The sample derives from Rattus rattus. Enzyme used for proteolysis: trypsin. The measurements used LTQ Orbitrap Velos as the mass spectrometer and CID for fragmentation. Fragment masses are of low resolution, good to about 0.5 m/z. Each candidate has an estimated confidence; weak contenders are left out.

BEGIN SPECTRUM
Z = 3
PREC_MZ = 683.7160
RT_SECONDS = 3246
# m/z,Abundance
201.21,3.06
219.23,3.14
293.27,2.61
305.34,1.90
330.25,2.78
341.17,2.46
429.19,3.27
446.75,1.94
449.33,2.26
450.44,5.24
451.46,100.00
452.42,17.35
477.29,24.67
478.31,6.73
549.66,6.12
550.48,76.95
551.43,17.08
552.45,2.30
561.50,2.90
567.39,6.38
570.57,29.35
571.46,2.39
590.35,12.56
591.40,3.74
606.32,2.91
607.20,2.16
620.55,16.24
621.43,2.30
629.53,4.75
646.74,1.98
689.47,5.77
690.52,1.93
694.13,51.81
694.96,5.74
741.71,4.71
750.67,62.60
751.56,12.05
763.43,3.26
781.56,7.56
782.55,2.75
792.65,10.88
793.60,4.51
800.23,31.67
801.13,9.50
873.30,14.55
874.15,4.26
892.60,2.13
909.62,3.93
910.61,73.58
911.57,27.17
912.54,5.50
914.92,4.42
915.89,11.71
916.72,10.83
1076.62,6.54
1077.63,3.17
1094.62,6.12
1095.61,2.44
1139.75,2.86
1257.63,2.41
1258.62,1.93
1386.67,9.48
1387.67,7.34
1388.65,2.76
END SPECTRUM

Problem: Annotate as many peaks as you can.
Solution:
451.46: y1
550.48: y2
551.43: y2 isotope
561.50: y7-H2O^2+
567.39: b2
570.57: y7^2+
620.55: b8-H2O^2+
629.53: b8^2+
694.13: b9^2+
750.67: b10^2+
781.56: b4
782.55: b4 isotope
792.65: y4
793.60: y4 isotope
800.23: b11^2+
892.60: b5-H2O
910.61: b5
911.57: b5 isotope
1076.62: b7-H2O
1077.63: b7-H2O isotope
1094.62: b7
1095.61: b7 isotope
1139.75: y7
1257.63: b8
1258.62: b8 isotope
1386.67: b9
1387.67: b9 isotope

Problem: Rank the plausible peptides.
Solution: (+304.21)-FDLTEPSYELVK(+304.21) (confident)

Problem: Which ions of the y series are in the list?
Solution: y1, y2, y4 and y7.

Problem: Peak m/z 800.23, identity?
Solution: Peak at m/z 800.23, assigned b11^2+: the first 11 residues (FDLTEPSYELV), charge 2+.

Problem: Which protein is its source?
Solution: Teneurin transmembrane protein 3 (Tenm3, A0ABK0M886, Rattus norvegicus), residues 2450 to 2461.

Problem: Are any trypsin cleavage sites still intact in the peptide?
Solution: The peptide contains none.